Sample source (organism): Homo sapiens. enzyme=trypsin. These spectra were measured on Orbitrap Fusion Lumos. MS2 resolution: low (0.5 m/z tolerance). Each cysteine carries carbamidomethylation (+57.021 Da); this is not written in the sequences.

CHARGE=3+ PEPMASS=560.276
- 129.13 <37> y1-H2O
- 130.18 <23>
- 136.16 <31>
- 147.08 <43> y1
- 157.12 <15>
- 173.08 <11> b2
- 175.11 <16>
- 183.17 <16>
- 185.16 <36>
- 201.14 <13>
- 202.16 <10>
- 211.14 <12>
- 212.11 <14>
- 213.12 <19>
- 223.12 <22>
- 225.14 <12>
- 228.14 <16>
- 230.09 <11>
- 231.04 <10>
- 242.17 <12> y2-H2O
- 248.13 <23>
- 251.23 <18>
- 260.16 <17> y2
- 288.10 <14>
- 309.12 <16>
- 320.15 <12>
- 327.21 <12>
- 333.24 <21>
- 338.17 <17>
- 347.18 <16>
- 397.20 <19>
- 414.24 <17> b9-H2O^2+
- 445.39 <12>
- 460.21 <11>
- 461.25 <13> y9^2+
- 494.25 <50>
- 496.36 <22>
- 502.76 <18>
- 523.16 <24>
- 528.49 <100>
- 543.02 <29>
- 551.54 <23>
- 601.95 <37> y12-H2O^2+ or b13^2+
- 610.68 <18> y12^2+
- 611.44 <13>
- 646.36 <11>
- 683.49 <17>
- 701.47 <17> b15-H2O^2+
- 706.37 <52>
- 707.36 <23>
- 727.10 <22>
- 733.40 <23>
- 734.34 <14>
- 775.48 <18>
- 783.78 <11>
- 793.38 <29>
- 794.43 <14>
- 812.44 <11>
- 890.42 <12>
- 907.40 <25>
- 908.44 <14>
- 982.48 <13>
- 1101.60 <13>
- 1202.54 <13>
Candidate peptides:
1) GDNTASLVSVDSGSEIK (90%)
Modifications: none; Monoisotopic mass: 1677.8057 Da; Bonds covered: 5 of 16; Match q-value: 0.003; From protein: Hydroxylysine kinase (HYKK, A2RU49); Protein positions: 103-119; Observed mass: 1677.806 Da; Residues whose order the peaks leave open: G1-D2, N3-A5, S6-V8, S9-E15